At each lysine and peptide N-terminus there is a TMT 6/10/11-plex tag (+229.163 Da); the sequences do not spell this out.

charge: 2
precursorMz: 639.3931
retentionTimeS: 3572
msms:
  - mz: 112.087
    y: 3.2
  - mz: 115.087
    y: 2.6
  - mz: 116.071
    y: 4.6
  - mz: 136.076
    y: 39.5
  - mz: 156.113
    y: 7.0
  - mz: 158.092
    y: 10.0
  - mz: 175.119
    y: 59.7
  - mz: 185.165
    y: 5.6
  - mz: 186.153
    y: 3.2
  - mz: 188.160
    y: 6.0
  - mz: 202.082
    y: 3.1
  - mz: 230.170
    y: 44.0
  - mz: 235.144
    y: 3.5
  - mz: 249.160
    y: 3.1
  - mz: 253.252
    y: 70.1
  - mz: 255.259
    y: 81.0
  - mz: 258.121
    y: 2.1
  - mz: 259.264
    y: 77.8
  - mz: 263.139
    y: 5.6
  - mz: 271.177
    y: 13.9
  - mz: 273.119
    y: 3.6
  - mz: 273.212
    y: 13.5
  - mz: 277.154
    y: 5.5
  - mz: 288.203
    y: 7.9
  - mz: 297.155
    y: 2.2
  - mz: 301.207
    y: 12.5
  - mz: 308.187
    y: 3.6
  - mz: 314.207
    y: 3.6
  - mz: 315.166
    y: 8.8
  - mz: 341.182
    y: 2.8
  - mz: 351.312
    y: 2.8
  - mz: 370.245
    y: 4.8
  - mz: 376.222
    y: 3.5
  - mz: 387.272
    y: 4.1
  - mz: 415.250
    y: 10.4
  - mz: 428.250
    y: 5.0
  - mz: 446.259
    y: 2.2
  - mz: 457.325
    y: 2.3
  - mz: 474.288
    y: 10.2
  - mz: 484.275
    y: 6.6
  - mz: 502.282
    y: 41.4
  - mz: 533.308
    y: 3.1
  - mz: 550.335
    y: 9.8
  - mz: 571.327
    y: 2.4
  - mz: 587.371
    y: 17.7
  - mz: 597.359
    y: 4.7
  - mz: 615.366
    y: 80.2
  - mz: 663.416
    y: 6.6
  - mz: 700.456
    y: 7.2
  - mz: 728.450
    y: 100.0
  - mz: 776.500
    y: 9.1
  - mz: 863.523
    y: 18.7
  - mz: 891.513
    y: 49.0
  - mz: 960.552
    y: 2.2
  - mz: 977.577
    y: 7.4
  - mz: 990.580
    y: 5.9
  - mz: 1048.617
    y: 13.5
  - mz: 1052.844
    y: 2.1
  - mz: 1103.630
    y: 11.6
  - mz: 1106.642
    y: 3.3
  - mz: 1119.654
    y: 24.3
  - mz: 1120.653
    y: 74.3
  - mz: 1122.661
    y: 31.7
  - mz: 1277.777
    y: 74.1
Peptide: ANSLLYVIR
Posterior probability: 0.99
Alternatives: n/a
Modified residues: only the fixed ones
Formula: C56[13C]4H101N14[15N]O15
Mass error: +0.8 ppm
Backbone bonds with an ion: 8 of 8
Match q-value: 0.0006
What each peak is:
ion	m/z
immonium R-NH3	112.087
immonium Y	136.076
y1-NH3+	158.092
y1+	175.119
int(NS)	202.082
cleaved tag	230.170
int(YV-CO)	235.144
int(LY-CO)	249.160
int(YV)	263.139
y2-NH3+	271.177
a1+	273.212
int(LY)	277.154
y2+	288.203
int(NSL-H2O)	297.155
b1+	301.207
int(SLL)	314.207
int(NSL)	315.166
y3-NH3+	370.245
int(LYV)	376.222
y3+	387.272
b2+	415.250
int(NSLL)	428.250
a3+	474.288
b3-H2O+	484.275
b3+	502.282
y4-NH3+	533.308
y4+	550.335
a4+	587.371
b4-H2O+	597.359
b4+	615.366
y5+	663.416
a5+	700.456
b5+	728.450
y6+	776.500
a6+	863.523
b6+	891.513
y8-NH3+	960.552
y8+	977.577
b7+	990.580
precursor+	1277.777

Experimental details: Derived from Lathyrus oleraceus subsp. oleraceus. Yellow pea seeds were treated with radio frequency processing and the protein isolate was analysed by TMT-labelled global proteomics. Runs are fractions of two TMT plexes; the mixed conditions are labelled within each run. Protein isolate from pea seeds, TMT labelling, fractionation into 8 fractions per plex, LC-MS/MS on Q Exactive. Conditions of this sample: material: seed protein isolate. Protein digestion was performed with trypsin. Run on Q Exactive.